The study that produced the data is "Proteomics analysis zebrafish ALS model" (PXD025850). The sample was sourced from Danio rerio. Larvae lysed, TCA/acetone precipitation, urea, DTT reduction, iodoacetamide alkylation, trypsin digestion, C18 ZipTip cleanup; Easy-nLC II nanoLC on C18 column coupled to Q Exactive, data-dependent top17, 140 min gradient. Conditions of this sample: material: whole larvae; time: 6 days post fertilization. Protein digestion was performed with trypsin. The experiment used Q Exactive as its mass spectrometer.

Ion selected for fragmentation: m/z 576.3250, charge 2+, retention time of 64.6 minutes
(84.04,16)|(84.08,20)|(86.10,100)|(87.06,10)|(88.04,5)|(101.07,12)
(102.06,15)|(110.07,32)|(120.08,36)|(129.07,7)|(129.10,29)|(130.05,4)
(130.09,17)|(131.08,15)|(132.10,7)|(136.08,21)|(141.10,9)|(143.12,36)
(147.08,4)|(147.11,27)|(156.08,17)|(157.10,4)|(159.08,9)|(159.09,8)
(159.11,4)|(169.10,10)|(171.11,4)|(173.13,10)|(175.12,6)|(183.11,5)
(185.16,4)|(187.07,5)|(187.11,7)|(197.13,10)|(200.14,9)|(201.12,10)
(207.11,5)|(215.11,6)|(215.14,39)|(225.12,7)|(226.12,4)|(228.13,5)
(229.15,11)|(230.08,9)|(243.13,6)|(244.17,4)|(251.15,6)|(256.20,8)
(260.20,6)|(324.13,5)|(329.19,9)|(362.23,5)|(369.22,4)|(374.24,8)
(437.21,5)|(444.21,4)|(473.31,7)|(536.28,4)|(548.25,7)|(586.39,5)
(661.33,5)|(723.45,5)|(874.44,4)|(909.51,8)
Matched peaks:
| m/z | ion |
|---|---|
| 147.11 | y_1 +K |
| 260.20 | y_2 +I |
| 374.24 | y_3 +N |
| 473.31 | y_4 +V |
| 586.39 | y_5 +L |
| 723.45 | y_6 +H |
| 362.23 | y_6++ |
| 909.51 | y_8 +GE |
| 243.13 | b_2 +EI |
| 129.10 | y_1-H2O |
| 130.09 | y_1-NH3 |
| 225.12 | b_2-H2O |
| 548.25 | b_5-H2O |
| 661.33 | b_6-H2O |
| 874.44 | b_8-H2O |
| 102.06 | a_1 |
| 215.14 | a_2 |
| 143.12 | internal IG-CO |
| 159.08 | internal GE-CO |
| 171.11 | internal IG |
| 187.07 | internal GE |
| 200.14 | internal NI-CO |
| 228.13 | internal NI |
| 251.15 | internal HL |
| 324.13 | internal GEH |
| 437.21 | internal IGEH |
| 84.04 | Imm-E-H2O |
| 84.08 | Imm-K-NH3 |
| 86.10 | Imm-L/I |
| 87.06 | Imm-N |
| 110.07 | Imm-H |
Candidate: EIGEHLVNIK
Match probability: 99%
Modifications: none; Theoretical neutral mass: 1150.6346 Da; Error: +0.7 ppm; Cleavages seen: 7 of 9; Protein's organism: Danio rerio; Precursor neutral mass: 1150.635 Da; Order not fixed by the main ion series: E1-I2, G3-E4